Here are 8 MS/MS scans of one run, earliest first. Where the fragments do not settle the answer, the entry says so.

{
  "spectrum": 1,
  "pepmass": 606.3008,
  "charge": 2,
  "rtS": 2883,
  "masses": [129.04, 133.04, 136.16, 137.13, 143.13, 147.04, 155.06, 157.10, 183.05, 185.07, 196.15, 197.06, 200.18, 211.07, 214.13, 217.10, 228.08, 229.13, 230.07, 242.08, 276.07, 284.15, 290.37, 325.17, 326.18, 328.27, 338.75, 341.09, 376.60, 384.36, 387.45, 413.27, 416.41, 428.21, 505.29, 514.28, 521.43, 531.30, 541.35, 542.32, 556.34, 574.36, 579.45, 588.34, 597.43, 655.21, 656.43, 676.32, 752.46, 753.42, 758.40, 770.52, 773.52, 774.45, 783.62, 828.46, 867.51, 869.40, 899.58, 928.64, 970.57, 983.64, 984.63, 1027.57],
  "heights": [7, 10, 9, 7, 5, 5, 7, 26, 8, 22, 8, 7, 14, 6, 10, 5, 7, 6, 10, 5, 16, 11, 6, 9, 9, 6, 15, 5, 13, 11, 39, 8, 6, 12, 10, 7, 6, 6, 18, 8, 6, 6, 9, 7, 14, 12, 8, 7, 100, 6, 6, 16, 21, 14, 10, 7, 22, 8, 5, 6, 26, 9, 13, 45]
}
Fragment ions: 284.15 [y2 +VR[Label:13C(6)15N(4)]], 413.27 [y3 +E], 655.21 [y5 +LE], 752.46 [y6 +P], 867.51 [y7 +D], 1027.57 [y8 +C[Carbamidomethyl]], 514.28 [y8²⁺], 157.10 [a2], 185.07 [y1 or b2], 597.43 [precursor-H2O²⁺], 753.42 [y6 13C]
Best candidate: ALC[Carbamidomethyl]DPLEEVR[Label:13C(6)15N(4)]
ID confidence: secure
Calculated monoisotopic mass: 1210.5891 Da

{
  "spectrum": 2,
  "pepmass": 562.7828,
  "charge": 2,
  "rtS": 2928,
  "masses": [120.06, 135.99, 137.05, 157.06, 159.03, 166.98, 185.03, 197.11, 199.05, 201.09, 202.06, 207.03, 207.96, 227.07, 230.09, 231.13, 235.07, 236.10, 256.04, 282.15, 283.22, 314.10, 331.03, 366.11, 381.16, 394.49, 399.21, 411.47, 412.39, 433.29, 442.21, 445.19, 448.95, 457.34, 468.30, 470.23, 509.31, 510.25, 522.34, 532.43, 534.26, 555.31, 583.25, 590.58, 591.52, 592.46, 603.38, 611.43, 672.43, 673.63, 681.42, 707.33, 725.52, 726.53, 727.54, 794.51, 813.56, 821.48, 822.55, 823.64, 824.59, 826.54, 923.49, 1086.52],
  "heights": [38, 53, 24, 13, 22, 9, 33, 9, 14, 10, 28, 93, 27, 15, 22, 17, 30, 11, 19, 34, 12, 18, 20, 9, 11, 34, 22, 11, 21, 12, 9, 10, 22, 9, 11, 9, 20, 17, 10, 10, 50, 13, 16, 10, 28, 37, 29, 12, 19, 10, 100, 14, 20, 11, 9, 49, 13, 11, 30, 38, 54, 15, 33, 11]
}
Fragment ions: 433.29 [y3 +TFR[Label:13C(6)15N(4)]], 534.26 [y4 +T], 681.42 [y5 +F], 794.51 [y6 +L], 923.49 [y7 +E], 202.06 [b2 +SN], 331.03 [b3 +E], 314.10 [b3-NH3], 185.03 [b2-NH3 or y1], 120.06 [imm(F)]
Best candidate: SNELFTTFR[Label:13C(6)15N(4)]
ID confidence: secure
Calculated monoisotopic mass: 1123.5537 Da

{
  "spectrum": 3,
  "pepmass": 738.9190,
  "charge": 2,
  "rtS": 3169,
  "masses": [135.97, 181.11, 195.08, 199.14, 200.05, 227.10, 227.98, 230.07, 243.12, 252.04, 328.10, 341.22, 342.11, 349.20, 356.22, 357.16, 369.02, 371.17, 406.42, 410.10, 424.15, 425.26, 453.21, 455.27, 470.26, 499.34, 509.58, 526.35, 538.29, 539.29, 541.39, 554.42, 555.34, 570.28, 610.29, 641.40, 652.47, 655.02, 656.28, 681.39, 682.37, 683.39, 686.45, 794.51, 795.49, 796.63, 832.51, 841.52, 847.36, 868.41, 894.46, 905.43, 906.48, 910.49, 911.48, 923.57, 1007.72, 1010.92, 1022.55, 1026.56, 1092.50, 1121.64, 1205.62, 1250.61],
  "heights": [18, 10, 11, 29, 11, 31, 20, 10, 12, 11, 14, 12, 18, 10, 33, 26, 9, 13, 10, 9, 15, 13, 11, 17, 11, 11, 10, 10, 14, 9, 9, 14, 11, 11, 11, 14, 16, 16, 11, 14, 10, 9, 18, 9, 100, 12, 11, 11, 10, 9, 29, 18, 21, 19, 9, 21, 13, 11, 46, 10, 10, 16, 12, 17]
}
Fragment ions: 425.26 [y4], 538.29 [y5 +L], 795.49 [y7 +PC[Carbamidomethyl]], 923.57 [y8 +Q], 1022.55 [y9 +V], 1121.64 [y10 +V], 1250.61 [y11 +E], 227.10 [b2 +LL], 356.22 [b3 +E], 455.27 [b4 +V], 554.42 [b5 +V], 681.39 [y6-NH3], 906.48 [y8-NH3], 199.14 [a2], 526.35 [a5], 796.63 [y7 13C]
Best candidate: LLEVVQPC[Carbamidomethyl]LQAAK[Label:13C(6)15N(2)]
ID confidence: secure
Calculated monoisotopic mass: 1475.8261 Da

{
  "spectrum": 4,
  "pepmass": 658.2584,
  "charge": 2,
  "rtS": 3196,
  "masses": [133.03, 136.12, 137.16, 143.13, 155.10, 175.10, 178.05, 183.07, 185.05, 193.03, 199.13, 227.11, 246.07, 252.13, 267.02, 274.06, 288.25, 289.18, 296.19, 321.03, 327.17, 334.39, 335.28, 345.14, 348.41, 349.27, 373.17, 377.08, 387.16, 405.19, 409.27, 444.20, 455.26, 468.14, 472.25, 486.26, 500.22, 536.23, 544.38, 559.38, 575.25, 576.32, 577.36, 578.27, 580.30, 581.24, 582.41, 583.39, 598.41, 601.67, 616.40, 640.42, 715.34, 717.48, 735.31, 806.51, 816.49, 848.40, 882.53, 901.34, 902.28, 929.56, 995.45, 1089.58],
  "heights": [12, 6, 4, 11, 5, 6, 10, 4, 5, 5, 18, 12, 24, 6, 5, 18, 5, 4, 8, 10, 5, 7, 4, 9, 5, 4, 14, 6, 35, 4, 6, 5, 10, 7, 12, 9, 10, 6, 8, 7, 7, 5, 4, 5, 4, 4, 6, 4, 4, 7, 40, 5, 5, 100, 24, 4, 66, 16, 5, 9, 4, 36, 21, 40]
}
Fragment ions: 185.05 [y1 +R[Label:13C(6)15N(4)]], 345.14 [y2 +C[Carbamidomethyl]], 444.20 [y3 +V], 575.25 [y4 +M], 288.25 [y4²⁺], 735.31 [y5 +C[Carbamidomethyl]], 848.40 [y6 +L], 995.45 [y7 +F], 578.27 [y8²⁺ +C[Carbamidomethyl]], 321.03 [b2 +C[Carbamidomethyl]C[Carbamidomethyl]], 468.14 [b3 +F], 581.24 [b4 +L], 327.17 [y2-H2O], 133.03 [a1]
Best candidate: C[Carbamidomethyl]C[Carbamidomethyl]FLC[Carbamidomethyl]MVC[Carbamidomethyl]R[Label:13C(6)15N(4)]
ID confidence: probable
Calculated monoisotopic mass: 1314.5039 Da

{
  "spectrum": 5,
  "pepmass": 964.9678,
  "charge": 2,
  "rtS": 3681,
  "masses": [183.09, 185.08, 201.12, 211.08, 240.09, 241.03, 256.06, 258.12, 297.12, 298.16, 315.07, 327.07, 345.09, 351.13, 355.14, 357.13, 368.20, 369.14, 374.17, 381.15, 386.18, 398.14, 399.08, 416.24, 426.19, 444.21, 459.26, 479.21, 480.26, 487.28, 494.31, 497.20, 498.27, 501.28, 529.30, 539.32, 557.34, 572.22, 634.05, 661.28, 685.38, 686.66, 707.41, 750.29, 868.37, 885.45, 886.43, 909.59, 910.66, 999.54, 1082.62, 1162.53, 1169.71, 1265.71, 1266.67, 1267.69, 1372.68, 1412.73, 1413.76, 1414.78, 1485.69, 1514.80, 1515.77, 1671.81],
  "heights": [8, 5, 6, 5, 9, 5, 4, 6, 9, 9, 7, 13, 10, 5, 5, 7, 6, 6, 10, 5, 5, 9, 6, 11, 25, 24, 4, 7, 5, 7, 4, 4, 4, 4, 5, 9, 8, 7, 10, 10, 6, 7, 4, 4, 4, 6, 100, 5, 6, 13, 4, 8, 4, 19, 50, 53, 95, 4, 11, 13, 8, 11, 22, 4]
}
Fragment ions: 315.07 [y2 +C[Carbamidomethyl]K[Label:13C(6)15N(2)]], 501.28 [y4 +GE], 661.28 [y5 +C[Carbamidomethyl]], 886.43 [y7 +PQ], 999.54 [y8 +I], 1162.53 [y9 +Y], 1372.68 [y11 +PL], 345.09 [b4], 557.34 [b6 +VI], 297.12 [y2-H2O], 868.37 [y7-H2O], 327.07 [b4-H2O], 539.32 [b6-H2O], 416.24 [a5], 529.30 [a6], 426.19 [b5-H2O or y3-H2O], 444.21 [y3 or b5], 1485.69 [y12 or b14]
Best candidate: AGDTVIPLYIPQC[Carbamidomethyl]GEC[Carbamidomethyl]K[Label:13C(6)15N(2)]
ID confidence: secure
Calculated monoisotopic mass: 1927.9263 Da

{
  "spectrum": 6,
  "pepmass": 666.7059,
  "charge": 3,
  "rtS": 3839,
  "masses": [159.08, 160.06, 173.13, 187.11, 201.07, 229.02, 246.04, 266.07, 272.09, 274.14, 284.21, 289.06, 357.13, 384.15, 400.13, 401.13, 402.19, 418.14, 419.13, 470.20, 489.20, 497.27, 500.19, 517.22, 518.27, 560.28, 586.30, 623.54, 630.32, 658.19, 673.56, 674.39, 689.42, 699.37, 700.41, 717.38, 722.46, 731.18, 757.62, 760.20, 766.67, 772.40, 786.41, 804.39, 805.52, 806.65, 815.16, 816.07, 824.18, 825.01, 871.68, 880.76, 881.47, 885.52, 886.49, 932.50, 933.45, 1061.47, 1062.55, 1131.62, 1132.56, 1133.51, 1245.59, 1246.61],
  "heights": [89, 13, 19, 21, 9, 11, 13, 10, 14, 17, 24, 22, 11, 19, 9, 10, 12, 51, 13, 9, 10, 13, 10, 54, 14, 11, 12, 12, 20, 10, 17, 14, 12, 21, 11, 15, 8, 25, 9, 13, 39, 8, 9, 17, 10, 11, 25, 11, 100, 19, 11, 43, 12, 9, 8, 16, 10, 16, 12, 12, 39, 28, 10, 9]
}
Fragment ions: none made
Best candidate: no peptide assigned

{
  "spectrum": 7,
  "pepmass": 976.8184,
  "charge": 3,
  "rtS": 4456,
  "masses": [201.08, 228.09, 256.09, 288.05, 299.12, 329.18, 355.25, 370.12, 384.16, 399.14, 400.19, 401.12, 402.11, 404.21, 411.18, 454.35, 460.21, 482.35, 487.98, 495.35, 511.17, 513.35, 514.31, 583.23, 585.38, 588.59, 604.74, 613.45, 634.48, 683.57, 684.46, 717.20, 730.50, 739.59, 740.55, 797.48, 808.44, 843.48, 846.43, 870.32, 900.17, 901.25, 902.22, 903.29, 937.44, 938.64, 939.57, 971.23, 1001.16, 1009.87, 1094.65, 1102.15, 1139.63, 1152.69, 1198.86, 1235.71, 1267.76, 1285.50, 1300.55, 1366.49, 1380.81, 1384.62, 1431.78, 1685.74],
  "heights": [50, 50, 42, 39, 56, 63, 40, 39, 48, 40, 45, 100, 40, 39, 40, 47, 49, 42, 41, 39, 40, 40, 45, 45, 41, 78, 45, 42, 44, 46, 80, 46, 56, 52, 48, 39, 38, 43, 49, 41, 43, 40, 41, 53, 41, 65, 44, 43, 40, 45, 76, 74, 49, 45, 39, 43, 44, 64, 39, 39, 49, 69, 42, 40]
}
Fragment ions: 730.50 [y6], 1285.50 [y11], 1384.62 [y12 +V], 1685.74 [y14 +DW], 900.17 [y15²⁺ +I], 1009.87 [y17²⁺ +GY], 1102.15 [y19²⁺ +LA], 1152.69 [y20²⁺ +T], 256.09 [b3 +VGV], 511.17 [b6 +AAL], 411.18 [y3-H2O], 228.09 [a3], 843.48 [y7 or y14²⁺]
Best candidate: VGVAALNTLAGYIDWVSMSHITAENC[Carbamidomethyl]K[Label:13C(6)15N(2)]
ID confidence: probable
Calculated monoisotopic mass: 2927.4401 Da

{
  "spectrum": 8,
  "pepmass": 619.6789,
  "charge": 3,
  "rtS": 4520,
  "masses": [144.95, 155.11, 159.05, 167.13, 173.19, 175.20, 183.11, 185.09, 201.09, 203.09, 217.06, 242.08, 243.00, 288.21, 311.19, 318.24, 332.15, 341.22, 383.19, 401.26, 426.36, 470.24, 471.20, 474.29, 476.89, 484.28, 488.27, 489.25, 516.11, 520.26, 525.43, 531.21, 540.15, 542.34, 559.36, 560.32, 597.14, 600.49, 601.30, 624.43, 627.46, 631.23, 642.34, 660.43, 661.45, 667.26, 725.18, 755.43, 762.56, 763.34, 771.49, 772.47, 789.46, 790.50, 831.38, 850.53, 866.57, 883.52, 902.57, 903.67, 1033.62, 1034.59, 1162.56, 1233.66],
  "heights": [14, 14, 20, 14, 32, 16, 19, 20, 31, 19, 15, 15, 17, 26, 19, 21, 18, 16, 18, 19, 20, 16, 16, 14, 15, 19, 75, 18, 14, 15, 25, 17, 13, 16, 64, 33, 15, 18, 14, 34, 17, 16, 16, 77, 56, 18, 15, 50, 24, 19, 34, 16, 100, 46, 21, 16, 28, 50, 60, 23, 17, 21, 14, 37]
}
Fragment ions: 155.11 [y1 +K[Label:13C(6)15N(2)]], 484.28 [y4 +ESL], 597.14 [y5 +L], 831.38 [y7 +SF], 902.57 [y8 +A], 201.09 [b2 +SL], 401.26 [b4 +VT], 559.36 [b6 +AS], 631.23 [b12²⁺], 183.11 [b2-H2O], 383.19 [b4-H2O], 173.19 [a2], 159.05 [imm(W)], 903.67 [y8 13C]
Best candidate: SLVTASPLWASFLESLK[Label:13C(6)15N(2)]
ID confidence: secure
Calculated monoisotopic mass: 1856.0175 Da

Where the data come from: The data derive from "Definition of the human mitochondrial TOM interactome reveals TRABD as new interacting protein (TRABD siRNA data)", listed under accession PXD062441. Organism: Homo sapiens. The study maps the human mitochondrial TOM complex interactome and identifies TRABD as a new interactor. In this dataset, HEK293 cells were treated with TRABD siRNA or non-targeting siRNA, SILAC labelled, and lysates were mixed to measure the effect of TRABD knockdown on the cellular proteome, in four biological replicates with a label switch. Conditions of this sample: strain: HEK293 Flp-In T-REx; material: whole cell lysate; medium: SILAC DMEM high glucose with 10% dialyzed FBS; time: 72 h after siRNA transfection; silac mix: TRABD siRNA versus non-targeting siRNA. Proteolytic enzyme: trypsin. Instrument: Orbitrap Ascend, HCD. Fragment tolerance: 0.5 m/z.